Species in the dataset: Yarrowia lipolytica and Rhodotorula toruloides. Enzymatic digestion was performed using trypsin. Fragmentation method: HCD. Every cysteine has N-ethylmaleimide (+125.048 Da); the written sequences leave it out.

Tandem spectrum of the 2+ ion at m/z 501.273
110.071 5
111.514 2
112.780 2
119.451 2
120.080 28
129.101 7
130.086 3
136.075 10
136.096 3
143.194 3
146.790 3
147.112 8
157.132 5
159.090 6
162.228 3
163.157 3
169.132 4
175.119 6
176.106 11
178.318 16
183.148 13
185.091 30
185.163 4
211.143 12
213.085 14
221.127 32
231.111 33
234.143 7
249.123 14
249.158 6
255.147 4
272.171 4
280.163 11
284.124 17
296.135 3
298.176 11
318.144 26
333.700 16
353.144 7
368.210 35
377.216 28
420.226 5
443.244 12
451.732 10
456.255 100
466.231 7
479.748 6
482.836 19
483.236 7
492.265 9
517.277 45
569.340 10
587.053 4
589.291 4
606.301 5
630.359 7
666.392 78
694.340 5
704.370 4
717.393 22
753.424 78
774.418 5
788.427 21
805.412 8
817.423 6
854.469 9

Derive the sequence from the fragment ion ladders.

Neutral precursor mass: 1000.531 Da, from m/z 501.273 at charge 2+.

y series (read from the C-terminus; start 19.018, water plus a proton):
y1 175.119: +156.101 = R
y2 272.171: +97.052 = P
y4 456.255: +184.084 = a gap that may be P + S (this step gives no order)
y5 569.340: +113.085 = L/I
y6 666.392: +97.052 = P
y7 753.424: +87.032 = S
y8 854.469: +101.045 = T
Subtracting the last y ion from MH+: 147.07 = F

That gives FTSPL<gap 184.084>PR; these steps do not settle the rest. I and L are not distinguished.

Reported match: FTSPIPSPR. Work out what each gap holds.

Gap 184.084 -> PS (184.085)
The whole peptide comes to 1000.534 Da, against 1000.531 measured.

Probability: 0.99
Fragment matches: [(120.080, "immonium F"), (175.119, "y1"), (183.148, "internal PI-CO"), (185.091, "internal SP"), (211.143, "internal PI"), (221.127, "a2"), (231.111, "b2-H2O"), (249.123, "b2"), (255.147, "y2-NH3"), (272.171, "y2"), (280.163, "internal SPI-H2O"), (298.176, "internal SPI"), (318.144, "b3-H2O"), (333.700, "y6++"), (368.210, "y7-H2O++"), (377.216, "y7++"), (456.255, "y4"), (492.265, "p-H2O++"), (569.340, "y5"), (666.392, "y6"), (753.424, "y7"), (854.469, "y8")]
Probably co-isolated: DPASIPWSK (2+, m/z 500.76): y1 147.112, b2 213.085, y2 234.143, b3 284.124, y3 420.226, y4 517.277, y5 630.359, y6 717.393, y7 788.427